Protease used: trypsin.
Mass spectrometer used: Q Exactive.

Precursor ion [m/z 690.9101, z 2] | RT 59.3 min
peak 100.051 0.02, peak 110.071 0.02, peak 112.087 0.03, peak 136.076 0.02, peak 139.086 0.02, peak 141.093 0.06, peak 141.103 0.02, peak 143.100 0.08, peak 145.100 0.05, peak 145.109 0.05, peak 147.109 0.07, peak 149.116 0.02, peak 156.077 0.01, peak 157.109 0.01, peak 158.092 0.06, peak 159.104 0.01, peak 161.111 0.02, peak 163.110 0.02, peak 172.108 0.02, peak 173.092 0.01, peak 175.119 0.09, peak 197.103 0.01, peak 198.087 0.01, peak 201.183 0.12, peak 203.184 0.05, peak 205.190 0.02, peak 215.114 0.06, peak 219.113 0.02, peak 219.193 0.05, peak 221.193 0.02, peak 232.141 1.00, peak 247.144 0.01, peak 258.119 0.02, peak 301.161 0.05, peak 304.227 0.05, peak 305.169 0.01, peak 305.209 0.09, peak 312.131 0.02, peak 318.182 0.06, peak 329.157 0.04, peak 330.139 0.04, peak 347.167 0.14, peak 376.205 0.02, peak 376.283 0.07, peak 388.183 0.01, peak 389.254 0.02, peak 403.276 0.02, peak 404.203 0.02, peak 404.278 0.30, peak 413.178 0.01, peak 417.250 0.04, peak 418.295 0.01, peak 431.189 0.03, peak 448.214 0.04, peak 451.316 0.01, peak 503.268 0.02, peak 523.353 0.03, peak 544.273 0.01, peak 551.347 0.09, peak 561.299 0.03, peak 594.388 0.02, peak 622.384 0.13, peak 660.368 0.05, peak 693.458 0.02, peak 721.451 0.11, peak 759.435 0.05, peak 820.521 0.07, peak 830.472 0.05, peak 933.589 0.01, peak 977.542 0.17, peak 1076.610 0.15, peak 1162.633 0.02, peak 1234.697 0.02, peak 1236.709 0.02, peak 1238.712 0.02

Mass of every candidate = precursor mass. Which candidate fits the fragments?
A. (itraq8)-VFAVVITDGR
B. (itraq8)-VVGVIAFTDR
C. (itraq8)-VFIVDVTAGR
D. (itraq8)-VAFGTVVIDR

Which one? A, (itraq8)-VFAVVITDGR.

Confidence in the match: 99%
Annotation:
| m/z | ion |
|---|---|
| 232.141 | y2+ |
| 404.278 | b1+ |
| 977.542 | y9+ |
| 347.167 | y3+ |
| 622.384 | b3+ |
| 721.451 | b4+ |
| 175.119 | y1+ |
| 551.347 | b2+ |
| 376.283 | a1+ |
| 820.521 | b5+ |
| 215.114 | y2-NH3+ |
| 318.182 | internal FAV |
| 158.092 | y1-NH3+ |
| 660.368 | y6+ |
| 830.472 | y8+ |
| 759.435 | y7+ |
| 330.139 | y3-NH3+ |
| 448.214 | y4+ |
| 329.157 | y3-H2O+ |
| 417.250 | internal FAVV |
| 523.353 | a2+ |
| 561.299 | y5+ |
| 431.189 | y4-NH3+ |
| 112.087 | Imm-R-NH3 |
| 693.458 | a4+ |
| 219.113 | internal FA |
| 594.388 | a3+ |
| 157.109 | y1-H2O+ |
| 544.273 | y5-NH3+ |